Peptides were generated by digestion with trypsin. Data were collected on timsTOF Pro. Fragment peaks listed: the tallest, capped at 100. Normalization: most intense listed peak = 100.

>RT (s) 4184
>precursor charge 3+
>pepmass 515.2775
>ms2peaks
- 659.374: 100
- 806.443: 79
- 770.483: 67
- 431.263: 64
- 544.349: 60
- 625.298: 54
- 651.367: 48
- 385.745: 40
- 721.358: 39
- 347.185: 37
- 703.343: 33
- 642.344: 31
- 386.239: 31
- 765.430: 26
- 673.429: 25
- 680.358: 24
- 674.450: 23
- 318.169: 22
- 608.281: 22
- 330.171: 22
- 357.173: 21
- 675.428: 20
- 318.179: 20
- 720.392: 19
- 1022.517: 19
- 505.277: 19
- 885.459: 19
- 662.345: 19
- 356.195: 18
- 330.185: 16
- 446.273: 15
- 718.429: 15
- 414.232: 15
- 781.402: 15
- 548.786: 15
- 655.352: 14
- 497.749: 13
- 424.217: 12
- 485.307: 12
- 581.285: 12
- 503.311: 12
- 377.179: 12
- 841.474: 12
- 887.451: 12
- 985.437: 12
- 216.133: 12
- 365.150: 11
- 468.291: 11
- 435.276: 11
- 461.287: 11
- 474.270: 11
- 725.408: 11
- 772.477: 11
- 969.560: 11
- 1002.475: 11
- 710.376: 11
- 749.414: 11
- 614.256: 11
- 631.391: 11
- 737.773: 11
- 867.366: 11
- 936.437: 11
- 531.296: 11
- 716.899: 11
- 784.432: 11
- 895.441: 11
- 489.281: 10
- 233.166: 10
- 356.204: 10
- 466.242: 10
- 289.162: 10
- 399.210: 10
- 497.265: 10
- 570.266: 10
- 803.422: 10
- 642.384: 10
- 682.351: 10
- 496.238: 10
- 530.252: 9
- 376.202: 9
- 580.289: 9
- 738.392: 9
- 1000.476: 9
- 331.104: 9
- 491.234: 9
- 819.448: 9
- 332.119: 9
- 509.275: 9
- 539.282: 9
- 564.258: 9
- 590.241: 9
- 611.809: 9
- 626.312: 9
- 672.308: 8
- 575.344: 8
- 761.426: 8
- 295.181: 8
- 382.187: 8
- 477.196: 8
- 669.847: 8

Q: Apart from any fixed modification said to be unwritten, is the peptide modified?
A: No modification to report.

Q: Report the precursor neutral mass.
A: (m/z − 1.00728) × 3 = 1542.811 Da.

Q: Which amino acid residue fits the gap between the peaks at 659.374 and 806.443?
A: The interval measures 147.069 and matches phenylalanine (F), residue mass 147.068.

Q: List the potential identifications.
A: NQRPELFDILNGK (confidence 0.99)

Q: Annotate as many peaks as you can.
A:
- y4++, 216.133
- y3+, 318.179
- y6++, 330.185
- b3-NH3+, 382.187
- b3+, 399.210
- y4-NH3+, 414.232
- y4+, 431.263
- precursor-H2O+++, 509.275
- y5+, 544.349
- b9-NH3++, 548.786
- b5-NH3+, 608.281
- b5+, 625.298
- y6-NH3+, 642.344
- y11++, 651.367
- y6+, 659.374
- b11-NH3++, 662.345
- b6-H2O+, 720.392
- b6-NH3+, 721.358
- b6+, 738.392
- y7+, 806.443
- b7+, 885.459
- b8+, 1000.476

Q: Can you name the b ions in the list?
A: b3, b5, b6, b7 and b8.

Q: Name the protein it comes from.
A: Sulfate adenylyltransferase subunit 2 (SAMN05444388_101436, A0A1B2TXX3), residues 160 to 172; number of other genes with the same peptide: 1.